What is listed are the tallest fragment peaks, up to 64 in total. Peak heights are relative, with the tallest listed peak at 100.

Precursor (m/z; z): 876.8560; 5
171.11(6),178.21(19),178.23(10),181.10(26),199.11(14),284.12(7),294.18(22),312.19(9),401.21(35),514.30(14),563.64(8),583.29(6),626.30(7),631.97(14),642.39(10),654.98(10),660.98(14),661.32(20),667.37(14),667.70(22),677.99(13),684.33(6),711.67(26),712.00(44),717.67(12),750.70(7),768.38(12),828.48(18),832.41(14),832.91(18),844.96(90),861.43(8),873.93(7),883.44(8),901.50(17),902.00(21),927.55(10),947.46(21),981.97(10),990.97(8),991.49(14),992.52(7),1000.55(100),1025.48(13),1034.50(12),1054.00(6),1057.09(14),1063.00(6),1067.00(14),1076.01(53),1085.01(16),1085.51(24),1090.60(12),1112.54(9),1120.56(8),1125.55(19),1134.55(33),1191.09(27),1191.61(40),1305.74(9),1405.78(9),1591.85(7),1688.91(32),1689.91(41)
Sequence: NMATRPYSIHAHGVQTESSTVIPTLPGETLTYVWKIPER
ID confidence: probable, 90%
Next best: none
PTMs: none | Elemental formula: C196H307N53O59S | Monoisotopic mass: 4379.2372 Da | Error: +1.5 ppm | Matched intensity: 75% | Backbone bonds with an ion: 17 of 38 | Order not shown by the fragments: N1-V14, T16-E17, S19-T20, P23-T24, G27-E28, T29-T31, P37-R39
Assignments:
171.11(6) = int(PT-CO),178.21(19) = ?,178.23(10) = ?,181.10(26) = int(PT-H2O),199.11(14) = int(PT),284.12(7) = int(PGE),294.18(22) = int(IPT-H2O),312.19(9) = int(IPT),401.21(35) = y3+,514.30(14) = y4+,563.64(8) = y14+++,583.29(6) = ?,626.30(7) = ?,631.97(14) = b17+++,642.39(10) = y5+,654.98(10) = ?,660.98(14) = b18+++,661.32(20) = b18+++ 13C,667.37(14) = y17+++,667.70(22) = y17+++ 13C,677.99(13) = ?,684.33(6) = ?,711.67(26) = ?,712.00(44) = ?,717.67(12) = ?,750.70(7) = ?,768.38(12) = b14++,828.48(18) = y6+,832.41(14) = b15++,832.91(18) = b15++ 13C,844.96(90) = y14++,861.43(8) = ?,873.93(7) = b16-H2O++,883.44(8) = ?,901.50(17) = y15++,902.00(21) = y15++ 13C,927.55(10) = y7+,947.46(21) = b17++,981.97(10) = b18-H2O++,990.97(8) = b18++,991.49(14) = ?,992.52(7) = ?,1000.55(100) = y17++,1025.48(13) = b19-H2O++,1034.50(12) = ?,1054.00(6) = ?,1057.09(14) = y18++,1063.00(6) = ?,1067.00(14) = ?,1076.01(53) = b20-H2O++,1085.01(16) = b20++,1085.51(24) = b20++ 13C,1090.60(12) = y8+,1112.54(9) = ?,1120.56(8) = ?,1125.55(19) = b21-H2O++,1134.55(33) = b21++,1191.09(27) = b22++,1191.61(40) = ?,1305.74(9) = ?,1405.78(9) = y11+,1591.85(7) = y13+,1688.91(32) = y14+,1689.91(41) = y14+ 13C

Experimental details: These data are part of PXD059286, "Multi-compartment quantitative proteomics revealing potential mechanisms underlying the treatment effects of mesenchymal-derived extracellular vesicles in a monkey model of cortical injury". Taxonomy: Macaca mulatta. Recorded for this sample: material: depleted plasma; health: cortical injury of primary motor cortex; time: 14 days after injury (before second infusion). enzyme=trypsin. Acquired on Orbitrap Fusion Lumos with HCD.